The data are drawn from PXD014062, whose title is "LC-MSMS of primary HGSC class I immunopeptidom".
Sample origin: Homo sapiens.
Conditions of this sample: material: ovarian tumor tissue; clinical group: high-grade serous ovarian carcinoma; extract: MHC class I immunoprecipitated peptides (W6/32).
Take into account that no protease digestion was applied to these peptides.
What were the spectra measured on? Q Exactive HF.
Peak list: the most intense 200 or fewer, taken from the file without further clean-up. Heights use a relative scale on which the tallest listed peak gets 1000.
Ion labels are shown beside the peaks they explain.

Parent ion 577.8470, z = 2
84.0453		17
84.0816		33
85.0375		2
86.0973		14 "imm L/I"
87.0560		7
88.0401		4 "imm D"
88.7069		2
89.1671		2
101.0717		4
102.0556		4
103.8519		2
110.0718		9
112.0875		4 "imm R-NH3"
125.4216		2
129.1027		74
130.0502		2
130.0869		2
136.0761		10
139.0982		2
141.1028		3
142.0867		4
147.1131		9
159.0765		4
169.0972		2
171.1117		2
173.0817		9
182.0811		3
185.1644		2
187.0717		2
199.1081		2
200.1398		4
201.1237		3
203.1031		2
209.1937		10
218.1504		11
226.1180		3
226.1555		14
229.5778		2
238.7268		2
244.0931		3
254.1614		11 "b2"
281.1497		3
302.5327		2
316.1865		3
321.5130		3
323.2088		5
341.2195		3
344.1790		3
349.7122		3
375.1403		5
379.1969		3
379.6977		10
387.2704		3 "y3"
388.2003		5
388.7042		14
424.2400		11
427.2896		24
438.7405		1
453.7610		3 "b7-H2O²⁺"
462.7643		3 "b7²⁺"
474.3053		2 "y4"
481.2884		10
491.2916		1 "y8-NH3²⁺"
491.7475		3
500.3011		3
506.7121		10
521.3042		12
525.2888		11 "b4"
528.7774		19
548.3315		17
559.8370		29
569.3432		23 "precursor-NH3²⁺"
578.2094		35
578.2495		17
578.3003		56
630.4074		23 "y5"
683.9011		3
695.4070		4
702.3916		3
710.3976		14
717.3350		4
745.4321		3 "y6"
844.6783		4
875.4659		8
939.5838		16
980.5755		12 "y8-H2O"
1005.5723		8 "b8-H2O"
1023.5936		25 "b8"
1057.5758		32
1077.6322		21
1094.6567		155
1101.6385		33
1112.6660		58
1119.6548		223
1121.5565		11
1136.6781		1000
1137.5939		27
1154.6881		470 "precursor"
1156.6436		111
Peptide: RPRDRSRVI, probable, 90%
PTMs: none | Error: +0.2 ppm | Matched intensity: 21% | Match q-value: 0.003 | Observed mass: 1153.679 Da | Residues the ladder does not order: R1-P2